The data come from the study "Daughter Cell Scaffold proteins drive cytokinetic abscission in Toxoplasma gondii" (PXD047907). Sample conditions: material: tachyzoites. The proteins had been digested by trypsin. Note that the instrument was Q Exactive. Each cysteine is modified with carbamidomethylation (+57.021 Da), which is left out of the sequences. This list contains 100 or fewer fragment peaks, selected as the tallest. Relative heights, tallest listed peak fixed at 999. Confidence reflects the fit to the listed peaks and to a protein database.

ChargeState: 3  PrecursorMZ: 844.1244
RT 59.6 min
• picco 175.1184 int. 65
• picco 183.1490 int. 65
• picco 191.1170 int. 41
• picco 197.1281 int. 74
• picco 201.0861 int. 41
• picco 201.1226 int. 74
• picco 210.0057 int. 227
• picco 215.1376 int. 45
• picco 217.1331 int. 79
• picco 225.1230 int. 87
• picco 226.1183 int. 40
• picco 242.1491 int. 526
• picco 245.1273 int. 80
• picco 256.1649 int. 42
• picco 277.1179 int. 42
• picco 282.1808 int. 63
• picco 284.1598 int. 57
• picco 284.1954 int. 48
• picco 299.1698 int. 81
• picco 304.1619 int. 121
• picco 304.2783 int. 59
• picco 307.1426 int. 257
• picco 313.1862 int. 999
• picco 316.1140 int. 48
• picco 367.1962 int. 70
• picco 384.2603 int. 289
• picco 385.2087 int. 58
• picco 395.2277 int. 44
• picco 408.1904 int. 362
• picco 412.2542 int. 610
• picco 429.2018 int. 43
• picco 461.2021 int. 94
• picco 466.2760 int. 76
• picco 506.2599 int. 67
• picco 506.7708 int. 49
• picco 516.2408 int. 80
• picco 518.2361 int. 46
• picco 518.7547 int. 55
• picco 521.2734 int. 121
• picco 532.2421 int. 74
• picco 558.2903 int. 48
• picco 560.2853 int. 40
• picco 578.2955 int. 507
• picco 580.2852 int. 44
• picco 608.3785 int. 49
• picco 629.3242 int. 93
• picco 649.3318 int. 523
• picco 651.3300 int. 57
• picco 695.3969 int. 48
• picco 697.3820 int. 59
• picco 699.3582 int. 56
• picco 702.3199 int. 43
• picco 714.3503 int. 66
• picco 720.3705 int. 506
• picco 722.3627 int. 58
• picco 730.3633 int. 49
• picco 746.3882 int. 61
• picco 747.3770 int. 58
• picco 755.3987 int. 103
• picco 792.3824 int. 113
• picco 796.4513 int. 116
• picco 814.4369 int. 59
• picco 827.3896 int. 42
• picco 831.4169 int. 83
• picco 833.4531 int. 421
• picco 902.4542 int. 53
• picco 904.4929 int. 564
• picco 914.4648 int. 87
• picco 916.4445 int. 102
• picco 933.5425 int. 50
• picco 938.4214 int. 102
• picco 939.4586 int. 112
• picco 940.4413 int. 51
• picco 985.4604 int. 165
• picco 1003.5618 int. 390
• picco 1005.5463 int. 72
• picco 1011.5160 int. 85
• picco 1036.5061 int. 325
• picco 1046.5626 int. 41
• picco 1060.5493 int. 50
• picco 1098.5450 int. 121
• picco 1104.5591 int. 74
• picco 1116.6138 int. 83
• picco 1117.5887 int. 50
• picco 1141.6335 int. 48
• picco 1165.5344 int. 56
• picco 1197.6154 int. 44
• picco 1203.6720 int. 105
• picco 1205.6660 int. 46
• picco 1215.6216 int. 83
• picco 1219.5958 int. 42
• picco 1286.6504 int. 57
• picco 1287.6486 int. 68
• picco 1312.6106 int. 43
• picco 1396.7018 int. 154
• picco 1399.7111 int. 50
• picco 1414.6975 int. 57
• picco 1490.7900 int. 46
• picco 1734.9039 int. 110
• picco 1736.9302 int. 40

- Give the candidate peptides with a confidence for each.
  LQAVPVSTPFTDASLVALAAGLTCK
Confidence in the match: firm
Other possibilities: none found

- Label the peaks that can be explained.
  307.1426 -> y2, 408.1904 -> y3, 521.2734 -> y4, 578.2955 -> y5, 649.3318 -> y6, 720.3705 -> y7, 833.4531 -> y8, 904.4929 -> y9, 1003.5618 -> y10, 1203.6720 -> y12, 1490.7900 -> y15, 1734.9039 -> y17, 242.1491 -> b2, 313.1862 -> b3, 412.2542 -> b4, 608.3785 -> b6, 796.4513 -> b8, 560.2853 -> y5-H2O, 225.1230 -> b2-NH3, 395.2277 -> b4-NH3, 1396.7018 -> b14-H2O, 384.2603 -> a4, 197.1281 -> int. VP, 201.1226 -> int. SL, 215.1376 -> int. LT, 217.1331 -> int. PF-CO, 245.1273 -> int. PF, 256.1649 -> int. ALA, 284.1598 -> int. PVS, 284.1954 -> int. LVA, 299.1698 -> int. QAV, 385.2087 -> int. PVST, 461.2021 -> int. PFTD, 532.2421 -> int. PFTDA, 629.3242 -> int. PVSTPF

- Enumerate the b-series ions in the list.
  b2, b3, b4, b6 and b8.

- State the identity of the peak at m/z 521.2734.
  m/z 521.2734 is assigned as y4, that is, the last 4 residues (LTCK), charge 1+.

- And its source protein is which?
  Bifunctional lysine-specific demethylase and histidyl-hydroxylase (TGGT1_240840, S7W0G1), residues 415 to 439.

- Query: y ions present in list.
  y2, y3, y4, y5, y6, y7, y8, y9, y10, y12, y15 and y17.